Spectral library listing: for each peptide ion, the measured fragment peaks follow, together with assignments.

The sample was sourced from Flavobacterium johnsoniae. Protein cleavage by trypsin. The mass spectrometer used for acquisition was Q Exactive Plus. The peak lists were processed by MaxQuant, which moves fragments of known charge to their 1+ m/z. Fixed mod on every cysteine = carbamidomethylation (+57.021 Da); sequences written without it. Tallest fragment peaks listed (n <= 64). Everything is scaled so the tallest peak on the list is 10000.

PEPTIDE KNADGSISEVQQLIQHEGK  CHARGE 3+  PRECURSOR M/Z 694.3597
147.113,2759 <y1>
156.530,949
157.422,789
187.090,857
197.128,925
204.135,3262 <y2>
214.156,2261
215.139,10000
243.134,8257
244.164,2659
249.124,878
249.159,977
277.114,5283
317.218,2539
356.196,886 <y6^2+>
358.162,1248
417.778,933
432.244,1080
470.236,4492 <y4>
489.229,3374
501.243,919 <b10^2+>
570.252,1111
581.270,2522 <y5-NH3>
598.296,1941 <y5>
676.355,2559
685.856,1246 <b13^2+>
686.350,2815 <b7>
690.329,1501
711.372,7095 <y6>
712.387,1246
751.374,1163
755.370,1161 <b8-H2O>
774.375,1271
824.461,3933 <y7>
825.480,1744
832.443,1024
884.427,1167 <b9-H2O>
885.411,1237 <b9-NH3>
902.425,8843 <b9>
932.813,1036
935.495,2070 <y8-NH3>
936.473,1885
952.513,3645 <y8>
959.454,1763 <b18-NH3^2+>
976.425,1742
976.984,1031 <y18^2+>
977.461,5928
983.252,1180
1001.481,4854 <b10>
1063.542,2783 <y9-NH3>
1080.582,1912 <y9>
1098.998,1655
1129.548,1793 <b11>
1145.576,1295
1281.202,1110
2080.065,5786
Conf.: very strong, 99%